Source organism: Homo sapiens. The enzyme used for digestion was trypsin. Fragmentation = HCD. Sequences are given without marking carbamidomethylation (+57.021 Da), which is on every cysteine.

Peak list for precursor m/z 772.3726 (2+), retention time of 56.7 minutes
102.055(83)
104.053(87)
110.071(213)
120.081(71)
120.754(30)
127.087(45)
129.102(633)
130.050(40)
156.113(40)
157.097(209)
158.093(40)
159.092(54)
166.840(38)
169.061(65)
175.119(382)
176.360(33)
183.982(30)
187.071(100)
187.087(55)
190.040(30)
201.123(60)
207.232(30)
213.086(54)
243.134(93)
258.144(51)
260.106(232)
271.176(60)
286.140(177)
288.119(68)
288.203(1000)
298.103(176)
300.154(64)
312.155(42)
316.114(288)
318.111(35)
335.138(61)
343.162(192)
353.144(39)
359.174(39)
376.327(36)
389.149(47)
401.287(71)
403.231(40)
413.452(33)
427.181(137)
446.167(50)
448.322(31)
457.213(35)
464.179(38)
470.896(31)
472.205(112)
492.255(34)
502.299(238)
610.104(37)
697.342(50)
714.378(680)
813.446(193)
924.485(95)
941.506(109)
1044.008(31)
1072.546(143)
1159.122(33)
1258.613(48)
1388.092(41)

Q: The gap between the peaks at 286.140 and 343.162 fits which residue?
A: The step is 57.022; glycine (G) has residue mass 57.021 and matches it.

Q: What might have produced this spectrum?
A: [Carbamyl]-IEGEMQVPDVDIR
Assignment confidence: 0.99

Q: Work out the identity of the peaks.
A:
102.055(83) [immonium E]
104.053(87) [immonium M]
110.071(213) [none]
120.081(71) [none]
120.754(30) [none]
127.087(45) [none]
129.102(633) [a1]
130.050(40) [none]
156.113(40) [none]
157.097(209) [b1]
158.093(40) [y1-17]
159.092(54) [none]
166.840(38) [none]
169.061(65) [EG-18 internal]
175.119(382) [y1]
176.360(33) [none]
183.982(30) [none]
187.071(100) [EG internal]
187.087(55) [none]
190.040(30) [none]
201.123(60) [none]
207.232(30) [none]
213.086(54) [PD internal]
243.134(93) [none]
258.144(51) [a2]
260.106(232) [MQ internal]
271.176(60) [y2-17]
286.140(177) [b2]
288.119(68) [none]
288.203(1000) [y2]
298.103(176) [EGE-18 internal]
300.154(64) [none]
312.155(42) [VPD internal]
316.114(288) [EGE internal]
318.111(35) [GEM internal]
335.138(61) [none]
343.162(192) [b3]
353.144(39) [none]
359.174(39) [MQV internal]
376.327(36) [none]
389.149(47) [EMQ internal]
401.287(71) [none]
403.231(40) [y3]
413.452(33) [none]
427.181(137) [PDVD internal]
446.167(50) [GEMQ internal]
448.322(31) [none]
457.213(35) [none]
464.179(38) [none]
470.896(31) [none]
472.205(112) [b4]
492.255(34) [none]
502.299(238) [y4]
610.104(37) [none]
697.342(50) [none]
714.378(680) [y6]
813.446(193) [y7]
924.485(95) [y8-17]
941.506(109) [y8]
1044.008(31) [none]
1072.546(143) [y9]
1159.122(33) [none]
1258.613(48) [y11]
1388.092(41) [none]

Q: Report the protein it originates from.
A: Neuroblast differentiation-associated protein AHNAK (AHNAK, Q09666), residues 1092 to 1104.

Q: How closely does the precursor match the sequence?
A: Taking 772.3747 as the calculated m/z, the error equals -2.7 ppm.

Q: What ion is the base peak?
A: The ion at m/z 288.203 is y2, corresponding to the last 2 residues (IR), charge 1+.

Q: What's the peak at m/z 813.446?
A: Peak at m/z 813.446, assigned y7: the last 7 residues (VPDVDIR), charge 1+.